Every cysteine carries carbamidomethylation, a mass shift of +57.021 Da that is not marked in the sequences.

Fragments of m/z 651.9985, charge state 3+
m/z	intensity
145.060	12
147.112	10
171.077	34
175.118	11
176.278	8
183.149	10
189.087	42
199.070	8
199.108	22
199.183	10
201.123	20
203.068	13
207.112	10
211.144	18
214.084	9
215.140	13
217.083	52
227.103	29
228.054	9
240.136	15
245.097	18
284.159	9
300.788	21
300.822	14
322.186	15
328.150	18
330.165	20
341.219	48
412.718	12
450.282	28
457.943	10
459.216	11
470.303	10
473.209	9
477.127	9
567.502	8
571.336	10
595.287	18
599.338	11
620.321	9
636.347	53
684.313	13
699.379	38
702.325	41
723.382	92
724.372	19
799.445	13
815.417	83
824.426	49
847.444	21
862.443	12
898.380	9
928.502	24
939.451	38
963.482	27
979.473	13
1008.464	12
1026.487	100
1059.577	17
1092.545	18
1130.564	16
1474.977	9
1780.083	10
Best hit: TDLEKDIISDTSGEFRK (0.99)
Modifications: none
Calculated mass: 1952.9691 Da
Matched intensity: 54%
Bond coverage: 12 of 16
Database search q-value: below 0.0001
Source protein: Annexin A2 (Anxa2, Q07936)
Protein positions: 153-169
Measured neutral mass: 1952.974 Da
Peaks accounted for: y1 147.11, y3 450.28, y5 636.35, y6 723.38, y7 824.43, y7 2+ 412.72, y8 939.45, y9 1026.49, b2 217.08, b3 330.17, b4 459.22, b6 702.33, b7 815.42, b8 928.50, b10 1130.56, y9-H2O 1008.46, b2-H2O 199.07, b6-H2O 684.31, a2 189.09, internal-SG 145.06, internal-IS 201.12, internal-SD 203.07
Likely interfering peptide: IPETYPFNPPK (2+), giving b2 211.14, y3 341.22, y6 699.38, y7 862.44, y9 1092.55

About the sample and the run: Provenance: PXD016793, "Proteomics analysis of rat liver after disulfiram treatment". The analysed material came from Rattus norvegicus. Sample conditions: strain: Sprague-Dawley; material: liver; treatment: disulfiram; dose: 100 mg/kg body weight; medium: standard diet; time: 12 weeks. Enzymatic digestion was performed using trypsin. Spectra were acquired by HCD fragmentation; the instrument was Q Exactive.